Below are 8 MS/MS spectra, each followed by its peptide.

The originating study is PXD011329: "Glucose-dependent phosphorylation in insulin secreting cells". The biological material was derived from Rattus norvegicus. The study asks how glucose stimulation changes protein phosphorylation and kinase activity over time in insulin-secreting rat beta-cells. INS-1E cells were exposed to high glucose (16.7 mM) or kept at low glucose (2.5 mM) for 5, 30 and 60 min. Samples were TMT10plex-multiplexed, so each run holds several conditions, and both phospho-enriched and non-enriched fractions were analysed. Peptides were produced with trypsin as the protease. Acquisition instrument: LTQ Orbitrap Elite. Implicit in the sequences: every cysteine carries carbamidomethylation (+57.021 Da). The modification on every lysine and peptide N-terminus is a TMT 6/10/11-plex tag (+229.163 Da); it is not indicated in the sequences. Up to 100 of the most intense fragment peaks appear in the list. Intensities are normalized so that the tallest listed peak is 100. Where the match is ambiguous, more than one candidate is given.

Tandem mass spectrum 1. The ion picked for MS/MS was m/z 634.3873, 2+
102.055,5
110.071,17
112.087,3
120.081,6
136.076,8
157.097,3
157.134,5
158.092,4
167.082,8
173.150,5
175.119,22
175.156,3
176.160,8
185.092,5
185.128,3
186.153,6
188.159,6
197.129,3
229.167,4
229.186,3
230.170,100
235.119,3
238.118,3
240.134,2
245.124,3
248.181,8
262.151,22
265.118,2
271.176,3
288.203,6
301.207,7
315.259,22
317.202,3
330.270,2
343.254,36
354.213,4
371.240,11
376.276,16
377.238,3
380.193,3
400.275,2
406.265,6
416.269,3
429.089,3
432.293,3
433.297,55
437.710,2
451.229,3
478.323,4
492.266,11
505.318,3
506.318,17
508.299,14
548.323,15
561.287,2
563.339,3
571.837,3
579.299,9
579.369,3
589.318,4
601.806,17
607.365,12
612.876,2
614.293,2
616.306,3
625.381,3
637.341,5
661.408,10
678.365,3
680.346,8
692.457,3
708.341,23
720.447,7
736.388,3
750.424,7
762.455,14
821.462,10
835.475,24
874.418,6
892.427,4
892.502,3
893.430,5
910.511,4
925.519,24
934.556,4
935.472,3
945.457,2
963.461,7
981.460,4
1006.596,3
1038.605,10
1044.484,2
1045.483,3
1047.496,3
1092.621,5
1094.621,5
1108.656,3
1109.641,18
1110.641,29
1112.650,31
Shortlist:
1. LYTLDGK, 99%
Modified residues: only the fixed ones
Assignments: imm. Y at 136.08 | cleaved tag at 230.17 | a1+ at 315.26 | b1+ at 343.25 | y1+ at 376.28 | y2-NH3+ at 416.27 | y2+ at 433.30 | a2+ at 478.32 | b2+ at 506.32 | y3+ at 548.32 | a3+ at 579.37 | b3+ at 607.37 | p-H2O++ at 625.38 | y4+ at 661.41 | a4+ at 692.46 | b4+ at 720.45 | y5+ at 762.46 | b5+ at 835.48 | b6+ at 892.50 | y6+ at 925.52

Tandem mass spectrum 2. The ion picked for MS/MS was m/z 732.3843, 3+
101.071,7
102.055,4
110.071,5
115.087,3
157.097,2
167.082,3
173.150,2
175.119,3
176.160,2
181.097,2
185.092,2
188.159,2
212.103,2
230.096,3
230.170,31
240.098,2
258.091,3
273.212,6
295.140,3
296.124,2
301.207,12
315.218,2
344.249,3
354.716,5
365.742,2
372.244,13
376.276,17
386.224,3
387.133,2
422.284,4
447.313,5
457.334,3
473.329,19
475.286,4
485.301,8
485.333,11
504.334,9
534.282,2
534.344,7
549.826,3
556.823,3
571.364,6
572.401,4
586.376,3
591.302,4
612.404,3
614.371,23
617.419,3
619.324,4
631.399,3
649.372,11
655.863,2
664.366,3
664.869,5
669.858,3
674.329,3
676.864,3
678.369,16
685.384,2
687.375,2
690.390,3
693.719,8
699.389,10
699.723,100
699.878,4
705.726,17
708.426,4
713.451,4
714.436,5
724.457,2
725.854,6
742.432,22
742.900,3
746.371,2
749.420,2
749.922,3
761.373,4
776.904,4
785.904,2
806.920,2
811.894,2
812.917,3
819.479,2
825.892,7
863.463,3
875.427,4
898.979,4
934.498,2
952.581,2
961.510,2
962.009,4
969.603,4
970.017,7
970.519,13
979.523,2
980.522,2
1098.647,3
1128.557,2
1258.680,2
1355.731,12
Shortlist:
1. AALEQPCEGS[Phospho]LTRPK, 99%
Modified residues: phosphorylation on S10
Assignments: imm. Q at 101.07 | imm. E at 102.06 | int(PC-CO) at 230.10 | cleaved tag at 230.17 | int(PC) at 258.09 | a1+ at 273.21 | b1+ at 301.21 | y3++ at 315.22 | a2+ at 344.25 | y4++ at 365.74 | b2+ at 372.24 | y1+ at 376.28 | int(PCE) at 387.13 | y5++ at 422.28 | a3+ at 457.33 | y2+ at 473.33 | y7-H3PO4++ at 485.30 | b3+ at 485.33 | y8-H3PO4++ at 549.83 | a4+ at 586.38 | y3-NH3+ at 612.40 | b4+ at 614.37 | y10-H3PO4++ at 678.37 | p-H3PO4+++ at 699.72 | y4-NH3+ at 713.45 | a5+ at 714.44 | b5+ at 742.43 | y12-H3PO4++ at 806.92 | b13-H3PO4++ at 812.92 | y13-H3PO4++ at 863.46 | y14-H3PO4++ at 898.98 | y7-H3PO4+ at 969.60 | y8-H3PO4+ at 1098.65 | b8+ at 1128.56 | y9-H3PO4+ at 1258.68 | y10-H3PO4+ at 1355.73

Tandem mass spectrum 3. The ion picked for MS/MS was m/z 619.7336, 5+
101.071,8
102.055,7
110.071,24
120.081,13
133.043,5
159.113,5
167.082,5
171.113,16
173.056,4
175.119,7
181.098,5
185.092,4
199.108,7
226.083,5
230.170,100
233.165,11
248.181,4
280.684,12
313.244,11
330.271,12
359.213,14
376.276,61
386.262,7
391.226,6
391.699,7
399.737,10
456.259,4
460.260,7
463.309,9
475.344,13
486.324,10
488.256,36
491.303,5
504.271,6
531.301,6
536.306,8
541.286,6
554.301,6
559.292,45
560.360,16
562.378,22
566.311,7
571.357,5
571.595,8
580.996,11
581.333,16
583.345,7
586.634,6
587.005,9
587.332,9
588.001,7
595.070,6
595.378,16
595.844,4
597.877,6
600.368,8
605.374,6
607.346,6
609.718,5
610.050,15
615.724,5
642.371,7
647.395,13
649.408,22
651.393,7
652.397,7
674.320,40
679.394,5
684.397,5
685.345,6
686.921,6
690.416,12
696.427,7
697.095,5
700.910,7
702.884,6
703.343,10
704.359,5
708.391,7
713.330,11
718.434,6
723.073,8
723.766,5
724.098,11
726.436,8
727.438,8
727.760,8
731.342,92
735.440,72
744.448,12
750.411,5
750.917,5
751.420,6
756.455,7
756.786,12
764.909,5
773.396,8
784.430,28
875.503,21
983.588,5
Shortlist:
1. EEANGPTNQKPAKS[Phospho]PESSVK, 90%
Modified residues: phosphorylation on S14
Assignments: imm. Q at 101.07 | imm. E at 102.06 | cleaved tag at 230.17 | b1+ at 359.21 | y1+ at 376.28 | a2+ at 460.26 | y2+ at 475.34 | b2+ at 488.26 | a3+ at 531.30 | b3-H2O+ at 541.29 | b3+ at 559.29 | y3+ at 562.38 | int(NQK) at 600.37 | y11+++ at 642.37 | y4+ at 649.41 | y8-H3PO4++ at 651.39 | b5-NH3+ at 713.33 | y13+++ at 723.07 | y10-H3PO4++ at 735.44 | y10++ at 784.43 | y6+ at 875.50

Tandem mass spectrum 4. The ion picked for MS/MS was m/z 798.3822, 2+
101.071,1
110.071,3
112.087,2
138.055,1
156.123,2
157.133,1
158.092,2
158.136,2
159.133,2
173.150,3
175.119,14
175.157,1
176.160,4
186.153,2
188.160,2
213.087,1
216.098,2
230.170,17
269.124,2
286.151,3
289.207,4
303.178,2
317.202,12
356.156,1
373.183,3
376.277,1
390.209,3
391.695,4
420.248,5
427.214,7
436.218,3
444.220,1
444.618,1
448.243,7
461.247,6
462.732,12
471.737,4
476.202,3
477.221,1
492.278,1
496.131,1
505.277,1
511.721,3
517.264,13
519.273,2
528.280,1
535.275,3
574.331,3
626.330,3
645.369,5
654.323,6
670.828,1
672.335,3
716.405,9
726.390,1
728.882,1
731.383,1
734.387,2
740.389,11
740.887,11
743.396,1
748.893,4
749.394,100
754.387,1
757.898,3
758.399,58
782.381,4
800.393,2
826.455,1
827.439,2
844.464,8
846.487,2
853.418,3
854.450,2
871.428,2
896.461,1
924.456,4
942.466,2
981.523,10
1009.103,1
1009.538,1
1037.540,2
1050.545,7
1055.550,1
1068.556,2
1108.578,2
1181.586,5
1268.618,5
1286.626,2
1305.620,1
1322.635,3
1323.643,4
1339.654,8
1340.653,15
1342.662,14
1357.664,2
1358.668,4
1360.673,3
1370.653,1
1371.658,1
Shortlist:
1. SMS[Phospho]HQAAIASQR, 99%
Modified residues: phosphorylation on S3
Assignments: imm. Q at 101.07 | imm. H at 110.07 | imm. R-NH3 at 112.09 | y1-NH3+ at 158.09 | y1+ at 175.12 | int(SQ) at 216.10 | cleaved tag at 230.17 | y2-NH3+ at 286.15 | a1+ at 289.21 | y2+ at 303.18 | b1+ at 317.20 | y3-NH3+ at 373.18 | y3+ at 390.21 | a2+ at 420.25 | b6-H3PO4++ at 427.21 | y4-NH3+ at 444.22 | b2+ at 448.24 | y4+ at 461.25 | b7-H3PO4++ at 462.73 | b6++ at 476.20 | b7++ at 511.72 | b3-H3PO4+ at 517.26 | b8-H3PO4++ at 519.27 | y5+ at 574.33 | y6+ at 645.37 | b4-H3PO4+ at 654.32 | y7+ at 716.41 | p-H3PO4++ at 749.39 | b5-H3PO4+ at 782.38 | y8-H2O+ at 826.46 | y8-NH3+ at 827.44 | y8+ at 844.46 | b6-H3PO4+ at 853.42 | b7-H3PO4+ at 924.46 | y9+ at 981.52 | b8-H3PO4+ at 1037.54 | y10-H3PO4+ at 1050.55 | b9-H3PO4+ at 1108.58 | y11-H3PO4+ at 1181.59

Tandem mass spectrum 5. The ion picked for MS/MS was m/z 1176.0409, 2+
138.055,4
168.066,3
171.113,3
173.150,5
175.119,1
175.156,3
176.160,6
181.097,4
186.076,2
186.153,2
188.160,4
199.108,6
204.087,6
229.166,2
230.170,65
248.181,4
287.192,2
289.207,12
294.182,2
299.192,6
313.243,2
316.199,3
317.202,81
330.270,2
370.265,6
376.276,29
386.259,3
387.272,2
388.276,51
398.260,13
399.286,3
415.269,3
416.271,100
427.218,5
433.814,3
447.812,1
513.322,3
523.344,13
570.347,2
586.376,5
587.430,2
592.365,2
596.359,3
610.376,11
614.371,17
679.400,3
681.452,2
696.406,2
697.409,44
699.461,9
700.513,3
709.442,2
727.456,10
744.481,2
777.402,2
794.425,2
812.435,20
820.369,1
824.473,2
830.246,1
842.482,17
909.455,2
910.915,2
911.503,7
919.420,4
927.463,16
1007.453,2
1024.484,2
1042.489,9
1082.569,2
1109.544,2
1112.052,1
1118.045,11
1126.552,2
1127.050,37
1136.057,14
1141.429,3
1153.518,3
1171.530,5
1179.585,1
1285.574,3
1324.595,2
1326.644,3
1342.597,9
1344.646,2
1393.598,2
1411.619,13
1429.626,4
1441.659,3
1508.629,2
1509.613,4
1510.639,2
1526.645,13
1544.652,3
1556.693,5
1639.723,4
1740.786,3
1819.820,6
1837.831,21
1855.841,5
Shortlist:
1. SVPTIDS[Phospho]GNEDDDSSFK, 99%
Modified residues: phosphorylation on S7
Assignments: int(PT-CO) at 171.11 | int(PT-H2O) at 181.10 | int(PT) at 199.11 | cleaved tag at 230.17 | a1+ at 289.21 | b1+ at 317.20 | y1+ at 376.28 | a2+ at 388.28 | b2-H2O+ at 398.26 | b2+ at 416.27 | int(PTID) at 427.22 | b3+ at 513.32 | y2+ at 523.34 | a4+ at 586.38 | y3-H2O+ at 592.37 | b4-H2O+ at 596.36 | y3+ at 610.38 | b4+ at 614.37 | y4-H2O+ at 679.40 | y4+ at 697.41 | a5+ at 699.46 | b5-H2O+ at 709.44 | b5+ at 727.46 | y5-H2O+ at 794.43 | y5+ at 812.44 | y13-H3PO4++ at 820.37 | b6-H2O+ at 824.47 | b6+ at 842.48 | y6-H2O+ at 909.46 | b7-H3PO4+ at 911.50 | y15-H3PO4++ at 919.42 | y6+ at 927.46 | y7-H2O+ at 1024.48 | y7+ at 1042.49 | b9-H3PO4+ at 1082.57 | p-H3PO4++ at 1127.05 | y8-H2O+ at 1153.52 | y8+ at 1171.53 | y9+ at 1285.57 | y10-H2O+ at 1324.60 | b11-H3PO4+ at 1326.64 | y10+ at 1342.60 | y11-H3PO4+ at 1411.62 | b12-H3PO4+ at 1441.66 | y12-H3PO4+ at 1526.65 | b13-H3PO4+ at 1556.69 | y13-H3PO4+ at 1639.72 | y14-H3PO4+ at 1740.79 | y15-H3PO4+ at 1837.83

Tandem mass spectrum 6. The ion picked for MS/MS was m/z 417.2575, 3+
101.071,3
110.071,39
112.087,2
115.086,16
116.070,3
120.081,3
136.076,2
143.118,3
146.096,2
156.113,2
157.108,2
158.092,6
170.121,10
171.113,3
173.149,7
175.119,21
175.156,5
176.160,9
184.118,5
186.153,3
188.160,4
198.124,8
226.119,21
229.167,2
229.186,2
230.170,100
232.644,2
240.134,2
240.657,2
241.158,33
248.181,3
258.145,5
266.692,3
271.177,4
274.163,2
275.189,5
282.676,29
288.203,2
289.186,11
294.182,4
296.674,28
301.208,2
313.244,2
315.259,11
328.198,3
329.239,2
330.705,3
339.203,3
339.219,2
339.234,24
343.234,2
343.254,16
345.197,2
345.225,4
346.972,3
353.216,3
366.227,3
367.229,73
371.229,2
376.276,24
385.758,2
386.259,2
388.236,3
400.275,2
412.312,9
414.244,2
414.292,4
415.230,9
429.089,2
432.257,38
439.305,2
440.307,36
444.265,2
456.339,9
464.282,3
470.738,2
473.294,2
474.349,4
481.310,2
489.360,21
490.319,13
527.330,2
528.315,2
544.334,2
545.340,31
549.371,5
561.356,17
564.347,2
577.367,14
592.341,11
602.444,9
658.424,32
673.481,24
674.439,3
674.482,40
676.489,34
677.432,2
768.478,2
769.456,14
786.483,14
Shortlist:
1. HPQLLSGIR, 99%
Modified residues: only the fixed ones
Assignments: imm. Q at 101.07 | imm. H at 110.07 | imm. R-NH3 at 112.09 | y1-H2O+ at 157.11 | y1-NH3+ at 158.09 | y1+ at 175.12 | b1++ at 184.12 | cleaved tag at 230.17 | b2++ at 232.64 | int(LSG-H2O) at 240.13 | int(LSG) at 258.15 | y2-NH3+ at 271.18 | y2+ at 288.20 | b3++ at 296.67 | y3-NH3+ at 328.20 | int(PQL) at 339.20 | a1+ at 339.23 | y3+ at 345.23 | b4++ at 353.22 | b1+ at 367.23 | int(LLSG) at 371.23 | y4-H2O+ at 414.24 | y4-NH3+ at 415.23 | y4+ at 432.26 | b6-H2O++ at 444.27 | b2+ at 464.28 | y5-H2O+ at 527.33 | y5-NH3+ at 528.32 | y5+ at 545.34 | a3+ at 564.35 | b3+ at 592.34 | y6+ at 658.42 | y7-H2O+ at 768.48 | y7-NH3+ at 769.46 | y7+ at 786.48

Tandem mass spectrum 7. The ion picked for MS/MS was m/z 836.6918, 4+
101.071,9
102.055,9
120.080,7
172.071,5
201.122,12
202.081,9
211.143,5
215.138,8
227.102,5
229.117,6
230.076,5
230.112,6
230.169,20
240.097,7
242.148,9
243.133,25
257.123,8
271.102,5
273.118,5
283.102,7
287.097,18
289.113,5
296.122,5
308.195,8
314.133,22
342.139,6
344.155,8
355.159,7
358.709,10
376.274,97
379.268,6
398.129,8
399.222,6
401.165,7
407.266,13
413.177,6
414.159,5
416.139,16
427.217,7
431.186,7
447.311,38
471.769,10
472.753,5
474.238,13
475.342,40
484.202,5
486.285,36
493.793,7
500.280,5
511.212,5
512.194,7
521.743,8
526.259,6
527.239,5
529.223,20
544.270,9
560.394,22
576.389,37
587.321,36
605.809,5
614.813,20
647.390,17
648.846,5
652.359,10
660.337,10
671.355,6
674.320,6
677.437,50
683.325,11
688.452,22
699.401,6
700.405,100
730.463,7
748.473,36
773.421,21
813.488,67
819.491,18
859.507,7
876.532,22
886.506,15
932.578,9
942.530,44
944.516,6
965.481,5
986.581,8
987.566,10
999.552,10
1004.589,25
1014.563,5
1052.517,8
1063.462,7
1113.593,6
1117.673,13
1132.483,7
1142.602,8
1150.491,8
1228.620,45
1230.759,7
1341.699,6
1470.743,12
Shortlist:
1. ETEALLQSIGISPEPPLVPTPMS[Phospho]PSSK, 85%
2. something unlisted, 15%
Modified residues: phosphorylation on S23
Assignments: imm. Q at 101.07 | imm. E at 102.06 | cleaved tag at 230.17 | y5-H3PO4++ at 358.71 | y1+ at 376.27 | y7-H3PO4++ at 472.75 | y7++ at 521.74 | y4+ at 647.39 | b4+ at 660.34 | b5+ at 773.42 | b6+ at 886.51 | b7+ at 1014.56 | y9-H3PO4+ at 1142.60

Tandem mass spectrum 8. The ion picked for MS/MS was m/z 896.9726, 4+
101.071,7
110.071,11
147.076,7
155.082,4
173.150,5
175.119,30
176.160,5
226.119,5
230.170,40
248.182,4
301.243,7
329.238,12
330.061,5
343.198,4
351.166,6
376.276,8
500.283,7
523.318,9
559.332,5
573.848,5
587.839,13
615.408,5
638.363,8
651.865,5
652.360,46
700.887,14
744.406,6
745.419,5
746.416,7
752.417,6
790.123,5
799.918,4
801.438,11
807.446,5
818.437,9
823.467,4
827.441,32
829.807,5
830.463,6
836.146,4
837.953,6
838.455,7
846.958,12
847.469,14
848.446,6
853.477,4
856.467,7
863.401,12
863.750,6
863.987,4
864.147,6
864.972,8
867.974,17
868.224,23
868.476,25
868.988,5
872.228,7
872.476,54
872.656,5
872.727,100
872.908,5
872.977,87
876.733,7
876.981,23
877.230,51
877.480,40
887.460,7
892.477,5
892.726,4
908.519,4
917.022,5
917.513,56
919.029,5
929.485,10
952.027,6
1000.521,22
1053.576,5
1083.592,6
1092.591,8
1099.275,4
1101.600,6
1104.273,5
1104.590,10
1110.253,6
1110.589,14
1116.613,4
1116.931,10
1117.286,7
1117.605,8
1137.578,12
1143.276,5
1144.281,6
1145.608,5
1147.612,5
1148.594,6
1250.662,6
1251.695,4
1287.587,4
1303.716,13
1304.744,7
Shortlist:
1. VTEKEEEPPSS[Phospho]PKEIHAQGPFPVER, 95%
Modified residues: phosphorylation on S11
Assignments: imm. Q at 101.07 | imm. H at 110.07 | y1+ at 175.12 | cleaved tag at 230.17 | a1+ at 301.24 | b1+ at 329.24 | y4+ at 500.28 | b5++ at 523.32 | b3+ at 559.33 | b6++ at 587.84 | b7++ at 652.36 | b8++ at 700.89 | y6+ at 744.41 | b11-H3PO4++ at 827.44 | y13++ at 868.99 | p-H3PO4++++ at 872.48 | p-H3PO4++++ 13C at 872.73 | p-H3PO4++++ 13C2 at 872.98 | y14++ at 917.51 | y8+ at 929.49 | y15-H3PO4++ at 952.03 | y9+ at 1000.52 | y18-H3PO4++ at 1092.59 | y10+ at 1137.58 | y11+ at 1250.66 | b7+ at 1303.72